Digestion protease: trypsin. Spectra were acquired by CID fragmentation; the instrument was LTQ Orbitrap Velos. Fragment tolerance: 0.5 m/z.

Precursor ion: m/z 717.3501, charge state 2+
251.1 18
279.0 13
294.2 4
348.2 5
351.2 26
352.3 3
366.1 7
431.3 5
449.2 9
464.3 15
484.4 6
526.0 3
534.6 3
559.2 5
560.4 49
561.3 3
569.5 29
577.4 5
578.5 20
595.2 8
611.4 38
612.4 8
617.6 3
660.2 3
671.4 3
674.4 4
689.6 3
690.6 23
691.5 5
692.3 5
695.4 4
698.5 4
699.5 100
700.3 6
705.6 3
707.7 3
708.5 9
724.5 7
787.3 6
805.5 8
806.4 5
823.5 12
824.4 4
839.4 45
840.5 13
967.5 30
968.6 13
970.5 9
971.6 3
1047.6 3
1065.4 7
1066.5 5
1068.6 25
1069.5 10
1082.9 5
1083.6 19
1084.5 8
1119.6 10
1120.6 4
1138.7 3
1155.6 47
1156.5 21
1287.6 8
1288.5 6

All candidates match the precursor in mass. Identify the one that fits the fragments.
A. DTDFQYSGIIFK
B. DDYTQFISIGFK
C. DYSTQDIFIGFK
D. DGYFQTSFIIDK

Option C. Matches (b and y ions) = 4 for A, 7 for B, 20 for C and 4 for D.

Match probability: 99%
Identified fragments: 1155.6 -> y10, 839.4 -> y7, 611.4 -> y5, 967.5 -> y8, 569.5 -> y10-18^2, 351.2 -> y3, 1068.6 -> y9, 1156.5 -> y10 13C, 578.5 -> y10^2, 1083.6 -> b9, 251.1 -> a2, 464.3 -> y4, 968.6 -> y8 13C, 840.5 -> y7 13C, 279.0 -> b2, 823.5 -> b7, 1069.5 -> y9 13C, 708.5 -> prec-18^2, 449.2 -> b4-18, 970.5 -> b8, 612.4 -> y5 13C, 1287.6 -> b11, 805.5 -> b7-18, 595.2 -> b5, 1084.5 -> b9 13C, 724.5 -> y6, 1065.4 -> b9-18, 366.1 -> b3, 1288.5 -> b11 13C, 484.4 -> y8^2, 348.2 -> b3-18, 824.4 -> b7 13C, 294.2 -> y2, 971.6 -> b8 13C, 352.3 -> y3 13C